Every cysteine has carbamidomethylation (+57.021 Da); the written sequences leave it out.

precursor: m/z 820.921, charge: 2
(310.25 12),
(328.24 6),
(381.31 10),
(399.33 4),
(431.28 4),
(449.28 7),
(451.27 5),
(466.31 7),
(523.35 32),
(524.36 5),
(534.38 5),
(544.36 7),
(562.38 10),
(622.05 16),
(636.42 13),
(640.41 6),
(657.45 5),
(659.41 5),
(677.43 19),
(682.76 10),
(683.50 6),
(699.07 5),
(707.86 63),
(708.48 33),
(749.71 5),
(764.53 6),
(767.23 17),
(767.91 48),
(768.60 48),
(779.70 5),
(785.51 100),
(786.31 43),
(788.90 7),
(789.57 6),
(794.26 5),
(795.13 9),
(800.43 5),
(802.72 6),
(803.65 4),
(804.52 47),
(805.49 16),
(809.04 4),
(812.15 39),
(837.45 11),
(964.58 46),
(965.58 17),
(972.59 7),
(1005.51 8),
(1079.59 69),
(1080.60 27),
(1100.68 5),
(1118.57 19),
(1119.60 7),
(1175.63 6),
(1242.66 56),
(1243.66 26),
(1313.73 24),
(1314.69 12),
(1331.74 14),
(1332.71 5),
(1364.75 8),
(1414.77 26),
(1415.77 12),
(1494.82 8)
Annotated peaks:
310.25 y2 or b3-H2O
328.24 b3
381.31 b4-H2O
399.33 b4
449.28 y4-NH3
466.31 y4
523.35 y5
524.36 y5 iso1
534.38 a5
544.36 b5-H2O
562.38 b5
622.05 y11^2
636.42 y6
657.45 y12^2
659.41 b6-H2O
677.43 b6
707.86 y13^2
764.53 y14^2
804.52 y8
805.49 y8 iso1
812.15 p-H2O^2
837.45 b7
964.58 y9
965.58 y9 iso1
1005.51 b9
1079.59 y10
1080.60 y10 iso1
1100.68 b10-H2O
1118.57 b10
1119.60 b10 iso1
1175.63 b11
1242.66 y11
1243.66 y11 iso1
1313.73 y12
1314.69 y12 iso1
1331.74 b13
1332.71 b13 iso1
1414.77 y13
1415.77 y13 iso1
1494.82 b14
Candidate peptides:
1) LITAYDCPALGGVYK | high, 99%
Chemical formula: C75H117N17O22S | Explained intensity: 65% | Cleavages seen: 12 of 14 | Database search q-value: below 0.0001 | Measured neutral mass: 1639.827 Da | Order taken from the database: P8-A9, G12-V13

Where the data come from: Source species: Eubacterium limosum. Sample conditions: strain: ATCC 8486; material: cells; medium: defined medium with 50 mM proline betaine; treatment: growth substrate proline betaine. Digestion was done with trypsin. The data come from Orbitrap Fusion. Low-resolution MS/MS; allow 0.5 m/z on fragment masses.